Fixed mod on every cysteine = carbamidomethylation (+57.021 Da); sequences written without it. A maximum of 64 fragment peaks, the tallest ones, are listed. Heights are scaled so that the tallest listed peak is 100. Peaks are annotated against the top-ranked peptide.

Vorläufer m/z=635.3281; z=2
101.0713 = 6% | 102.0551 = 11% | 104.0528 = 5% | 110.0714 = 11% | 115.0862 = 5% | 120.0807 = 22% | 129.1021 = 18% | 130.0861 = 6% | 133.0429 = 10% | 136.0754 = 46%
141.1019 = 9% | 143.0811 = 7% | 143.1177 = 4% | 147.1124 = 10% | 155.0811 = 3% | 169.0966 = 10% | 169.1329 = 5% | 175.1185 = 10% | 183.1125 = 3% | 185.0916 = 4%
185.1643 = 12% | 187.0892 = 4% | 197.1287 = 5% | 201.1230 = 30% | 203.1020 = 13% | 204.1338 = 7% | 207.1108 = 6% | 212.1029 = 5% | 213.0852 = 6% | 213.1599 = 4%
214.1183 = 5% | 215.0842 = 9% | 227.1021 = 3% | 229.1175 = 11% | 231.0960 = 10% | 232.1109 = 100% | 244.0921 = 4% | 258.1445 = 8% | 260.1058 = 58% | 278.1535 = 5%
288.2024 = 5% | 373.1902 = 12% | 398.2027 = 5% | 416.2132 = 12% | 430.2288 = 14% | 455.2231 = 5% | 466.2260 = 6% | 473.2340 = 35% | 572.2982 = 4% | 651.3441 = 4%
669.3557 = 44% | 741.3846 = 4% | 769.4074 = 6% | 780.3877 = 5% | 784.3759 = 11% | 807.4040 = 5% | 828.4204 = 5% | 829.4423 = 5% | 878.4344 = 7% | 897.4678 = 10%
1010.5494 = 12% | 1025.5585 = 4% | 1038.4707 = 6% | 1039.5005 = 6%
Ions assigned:
129.1021: y1-H2O
130.0861: y1-NH3
133.0429: a1
147.1124: y1
155.0811: internal GP
169.1329: internal PV-CO
185.0916: internal DP-CO
185.1643: internal VI-CO
197.1287: internal PV
201.1230: internal LD-CO
204.1338: y2
213.0852: internal DP
213.1599: internal VI
229.1175: internal LD
232.1109: a2
260.1058: b2
373.1902: b3
398.2027: y4-H2O
416.2132: y4
455.2231: y5-H2O
466.2260: internal PVGPD
473.2340: y5
572.2982: y6
651.3441: y7-H2O
669.3557: y7
784.3759: y8
897.4678: y9
1010.5494: y10
Assignment: CVILDPVGPDGK (99%)
Mods: only the fixed ones; Bonds covered: 9 of 11; Source protein: Major vault protein (MVP, Q14764); Residues: 282-293; Neutral mass: 1268.642 Da

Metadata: Sample source (organism): Homo sapiens. Proteomic study of a single rheumatoid arthritis patient with inadequate response to DMARDs, sampled before and after 4 months of IL6 receptor inhibition with tocilizumab. Five leukocyte populations (CD14, CD4, CD8, CD19, CD56) were isolated by positive enrichment and profiled, with three replicate runs per population and time point. Experimental condition: clinical group: rheumatoid arthritis; material: CD14+ monocytes; treatment: tocilizumab; time: 4 months; method: LC-MS/MS Q Exactive. The experiment used HCD for fragmentation.